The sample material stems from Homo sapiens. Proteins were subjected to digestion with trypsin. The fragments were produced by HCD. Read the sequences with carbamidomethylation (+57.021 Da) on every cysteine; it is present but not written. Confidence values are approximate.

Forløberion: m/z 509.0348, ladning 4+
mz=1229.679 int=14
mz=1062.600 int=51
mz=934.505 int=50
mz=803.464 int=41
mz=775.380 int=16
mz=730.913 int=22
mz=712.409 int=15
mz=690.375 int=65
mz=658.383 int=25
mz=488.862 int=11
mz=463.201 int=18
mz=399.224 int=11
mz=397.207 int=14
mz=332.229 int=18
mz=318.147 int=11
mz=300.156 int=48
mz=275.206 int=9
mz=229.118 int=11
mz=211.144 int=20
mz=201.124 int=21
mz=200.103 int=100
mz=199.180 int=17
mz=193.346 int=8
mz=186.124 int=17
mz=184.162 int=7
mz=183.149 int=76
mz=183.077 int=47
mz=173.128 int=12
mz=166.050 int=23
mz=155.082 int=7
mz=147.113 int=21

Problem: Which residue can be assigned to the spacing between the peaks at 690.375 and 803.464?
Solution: A difference of 113.089 is observed; it matches leucine or isoleucine (L/I), residue mass 113.084.

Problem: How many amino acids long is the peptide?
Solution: It contains 18 residues.

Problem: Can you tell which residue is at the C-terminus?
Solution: K = lysine.

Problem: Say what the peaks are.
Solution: 147.113 [y1]; 183.077 [b2-NH3]; 183.149 [int PI-CO]; 186.124 [int GK]; 200.103 [b2]; 201.124 [int DL-CO]; 211.144 [int PI]; 229.118 [int DL]; 275.206 [y2]; 300.156 [int IAD]; 332.229 [y3]; 397.207 [int PIAD]; 399.224 [int ADLV]; 690.375 [y6]; 730.913 [y13++]; 803.464 [y7]; 934.505 [y8]; 1062.600 [y9]

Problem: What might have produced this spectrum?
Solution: AQYPIADLVKMLTEQGKK - confident, 99%

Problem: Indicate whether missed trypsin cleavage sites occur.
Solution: 2 left uncut: after K10 and K17.